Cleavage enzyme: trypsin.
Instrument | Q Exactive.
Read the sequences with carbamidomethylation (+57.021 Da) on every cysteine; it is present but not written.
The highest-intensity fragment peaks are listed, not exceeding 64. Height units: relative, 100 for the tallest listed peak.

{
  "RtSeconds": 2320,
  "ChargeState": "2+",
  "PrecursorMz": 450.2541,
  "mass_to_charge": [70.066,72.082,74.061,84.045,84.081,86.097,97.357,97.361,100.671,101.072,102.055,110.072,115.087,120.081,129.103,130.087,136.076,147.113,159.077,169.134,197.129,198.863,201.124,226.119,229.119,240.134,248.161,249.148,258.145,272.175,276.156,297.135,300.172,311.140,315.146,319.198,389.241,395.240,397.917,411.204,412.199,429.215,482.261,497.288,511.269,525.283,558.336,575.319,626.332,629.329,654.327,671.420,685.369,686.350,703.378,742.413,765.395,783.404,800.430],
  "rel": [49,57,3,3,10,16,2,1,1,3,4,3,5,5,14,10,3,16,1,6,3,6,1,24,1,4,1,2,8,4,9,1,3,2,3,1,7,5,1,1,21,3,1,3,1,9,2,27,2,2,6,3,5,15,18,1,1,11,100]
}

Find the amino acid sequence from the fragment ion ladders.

Neutral precursor mass: 898.494 Da, from m/z 450.2541 at charge 2+.

y series, C-terminal end first, starting from the mass of water plus a proton (19.018):
y1 147.113: +128.095 = K
y2 276.156: +129.043 = E
y3 389.241: +113.085 = L/I
y4 575.319: +186.078 = W
y5 703.378: +128.059 = Q
y6 800.430: +97.052 = P
Subtracting the last y ion from MH+: 99.07 = V

The b ions, taken from the N-terminus, build up from a proton (1.007):
b2 197.129: +196.122 = a gap (could be P + V, in either order)
b4 511.269: +314.140 = a gap (could be Q + W, in either order)
Remainder from the last b ion to MH+ minus water: 370.22 = residues not identified by this step

The matched peptide reads VPQWIEK and has a calculated mass of 898.491 Da. These steps cannot tell L from I.

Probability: 99%
Peak annotations:
mz,ion
70.066,Imm-P
72.082,Imm-V
84.045,Imm-E-H2O
84.081,Imm-K-NH3
86.097,Imm-L/I
101.072,Imm-Q
102.055,Imm-E
129.103,y1-H2O+
130.087,y1-NH3+
147.113,y1+
169.134,a2+
197.129,b2+
226.119,int. PQ
258.145,y2-H2O+
272.175,int. WI-CO
276.156,y2+
300.172,int. WI
315.146,int. QW
389.241,y3+
411.204,int. WIE-H2O
412.199,int. PQW
429.215,int. WIE
511.269,b4+
525.283,int. PQWI
575.319,y4+
654.327,int. PQWIE
685.369,y5-H2O+
686.350,y5-NH3+
703.378,y5+
783.404,y6-NH3+
800.430,y6+
Probably mixed in: TGIFYATK/2 at m/z 450.75, with b2+ 159.077, y2+ 248.161, y3+ 319.198, y4+ 482.261, y5+ 629.329, y6+ 742.413